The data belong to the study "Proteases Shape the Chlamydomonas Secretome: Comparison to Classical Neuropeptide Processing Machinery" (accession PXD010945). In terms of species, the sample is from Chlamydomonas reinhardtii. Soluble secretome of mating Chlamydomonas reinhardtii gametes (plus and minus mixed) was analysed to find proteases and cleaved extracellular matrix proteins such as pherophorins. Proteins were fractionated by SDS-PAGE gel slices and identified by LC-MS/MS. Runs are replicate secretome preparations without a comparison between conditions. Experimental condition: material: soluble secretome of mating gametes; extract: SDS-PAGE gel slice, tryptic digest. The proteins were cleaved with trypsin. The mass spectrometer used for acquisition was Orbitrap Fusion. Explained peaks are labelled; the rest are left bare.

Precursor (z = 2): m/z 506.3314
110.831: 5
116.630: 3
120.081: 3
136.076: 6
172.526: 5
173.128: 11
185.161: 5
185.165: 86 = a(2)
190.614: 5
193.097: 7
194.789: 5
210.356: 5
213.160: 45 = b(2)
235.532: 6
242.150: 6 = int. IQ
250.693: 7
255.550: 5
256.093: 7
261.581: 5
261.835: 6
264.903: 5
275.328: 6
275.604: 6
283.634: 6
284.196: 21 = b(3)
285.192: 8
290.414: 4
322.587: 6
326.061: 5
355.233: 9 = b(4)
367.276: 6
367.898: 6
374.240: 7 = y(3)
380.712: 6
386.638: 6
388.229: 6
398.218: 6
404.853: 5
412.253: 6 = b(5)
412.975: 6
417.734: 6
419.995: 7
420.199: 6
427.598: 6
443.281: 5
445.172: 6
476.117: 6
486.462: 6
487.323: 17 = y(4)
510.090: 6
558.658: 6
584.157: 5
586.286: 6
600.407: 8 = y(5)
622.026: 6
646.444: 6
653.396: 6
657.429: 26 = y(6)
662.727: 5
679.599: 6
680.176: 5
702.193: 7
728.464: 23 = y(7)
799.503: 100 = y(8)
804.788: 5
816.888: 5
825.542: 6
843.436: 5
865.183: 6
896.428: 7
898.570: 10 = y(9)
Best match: LVAAGIIQVK
Certainty: very high, 99%
Not ruled out: none close
PTMs: none; Monoisotopic mass: 1010.6488 Da; Mass error: -0.6 ppm; Protein match: STI1 domain-containing protein (CHLRE_03g189950v5, A0A2K3DY96); Taxon: Chlamydomonas reinhardtii; Observed mass: 1010.648 Da